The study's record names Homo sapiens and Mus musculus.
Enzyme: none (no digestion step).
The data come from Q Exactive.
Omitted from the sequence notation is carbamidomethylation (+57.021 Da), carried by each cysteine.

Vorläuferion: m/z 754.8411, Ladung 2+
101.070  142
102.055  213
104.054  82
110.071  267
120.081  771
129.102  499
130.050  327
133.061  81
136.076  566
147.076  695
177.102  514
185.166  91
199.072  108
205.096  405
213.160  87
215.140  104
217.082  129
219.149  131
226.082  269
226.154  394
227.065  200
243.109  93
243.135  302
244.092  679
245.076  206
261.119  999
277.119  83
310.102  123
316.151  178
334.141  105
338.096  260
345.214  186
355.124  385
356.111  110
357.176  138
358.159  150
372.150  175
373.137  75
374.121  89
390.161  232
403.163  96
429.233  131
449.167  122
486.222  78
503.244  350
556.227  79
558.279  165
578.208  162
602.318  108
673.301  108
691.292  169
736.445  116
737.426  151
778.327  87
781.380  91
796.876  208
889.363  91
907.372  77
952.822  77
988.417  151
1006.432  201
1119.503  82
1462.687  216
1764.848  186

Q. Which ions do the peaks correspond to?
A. 147.08 [y1+ +Q], 261.12 [y2+ +N], 390.16 [y3+ +E], 503.24 [y4+ +L], 602.32 [y5+ +V], 205.10 [b2+ +GF], 334.14 [b3+ +E], 449.17 [b4+ +D], 578.21 [b5+ +E], 691.29 [b6+ +L], 778.33 [b7+ +S], 907.37 [b8+ +E], 1006.43 [b9+ +V], 130.05 [y1-NH3+], 243.11 [y2-H2O+], 244.09 [y2-NH3+], 372.15 [y3-H2O+], 373.14 [y3-NH3+], 486.22 [y4-NH3+], 889.36 [b8-H2O+], 988.42 [b9-H2O+], 177.10 [a2+], 185.17 [int(VL-CO)], 199.07 [int(SE-H2O)], 213.16 [int(VL)], 215.14 [int(EL-CO)], 217.08 [int(SE)], 227.07 [int(ED-H2O)], 243.14 [int(EL)], 245.08 [int(ED)], 277.12 [int(FE)], 316.15 [int(SEV)], 357.18 [int(LEN)], 358.16 [int(DEL)], 374.12 [int(EDE)], 429.23 [int(LSEV)], 101.07 [Q immonium], 102.06 [E immonium], 120.08 [F immonium]

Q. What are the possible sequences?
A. GFEDELSEVLENQ - very strong

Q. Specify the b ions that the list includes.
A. b2, b3, b4, b5, b6, b7, b8 and b9.

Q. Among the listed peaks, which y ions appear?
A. y1, y2, y3, y4 and y5.

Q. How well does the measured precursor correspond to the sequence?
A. The calculated m/z comes out at 754.8412, for an error of -0.1 ppm.